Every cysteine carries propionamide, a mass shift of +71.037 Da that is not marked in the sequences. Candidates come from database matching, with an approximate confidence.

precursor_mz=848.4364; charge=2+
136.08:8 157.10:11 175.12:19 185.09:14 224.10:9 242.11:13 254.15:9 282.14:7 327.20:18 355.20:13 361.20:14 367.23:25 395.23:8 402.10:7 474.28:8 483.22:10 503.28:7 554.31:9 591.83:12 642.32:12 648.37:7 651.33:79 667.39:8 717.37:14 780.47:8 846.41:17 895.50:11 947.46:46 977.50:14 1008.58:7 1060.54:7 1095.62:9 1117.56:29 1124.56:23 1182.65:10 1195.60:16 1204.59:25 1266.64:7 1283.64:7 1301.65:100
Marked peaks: y1 (175.12); y2 (361.20); y3 (474.28); y5 (717.37); y6 (846.41); y7 (947.46); y8 (1060.54); y9 (1117.56); y10 (1204.59); y11 (1301.65); y11^2 (651.33); b3 (282.14); b4 (395.23); y11-H2O (1283.64); y11-H2O^2 (642.32); a3 (254.15); a4 (367.23); int PS-CO (157.10); int PS (185.09); int PSG-H2O (224.10); int PSG (242.11); int IPSG (355.20)
Rank 1: [Gln->pyro-Glu]-QGIIPSGLTENELWR (secure)
PTMs: cyclisation to pyroglutamate on the N-terminus
Calculated mass: 1694.8628 Da
Matched intensity: 72%
Cleavages seen: 11 of 14
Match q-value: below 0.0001
From protein: Sideroflexin-1 (SFXN1, Q5E9M8)
Taxon: Bos taurus
Precursor neutral mass: 1694.858 Da
Order taken from the database: Q1-I3, N11-E12
Probable second peptide in the scan: ESVNAAFEMTLAEGVK (2+, m/z 848.42): y5 (503.28); y9 (977.50); y10 (1124.56); y11 (1195.60); y12 (1266.64)

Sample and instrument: The sample was obtained from Bos taurus. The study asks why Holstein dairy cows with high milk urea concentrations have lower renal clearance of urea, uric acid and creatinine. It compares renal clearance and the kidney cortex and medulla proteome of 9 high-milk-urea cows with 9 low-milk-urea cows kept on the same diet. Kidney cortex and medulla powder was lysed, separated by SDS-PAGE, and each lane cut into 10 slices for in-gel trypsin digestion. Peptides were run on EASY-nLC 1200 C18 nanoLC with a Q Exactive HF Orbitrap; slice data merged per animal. Sample conditions: strain: German Holstein; material: kidney cortex and medulla; medium: total mixed ration, 15% crude protein. The protease used was trypsin. Instrument for these spectra: Q Exactive HF.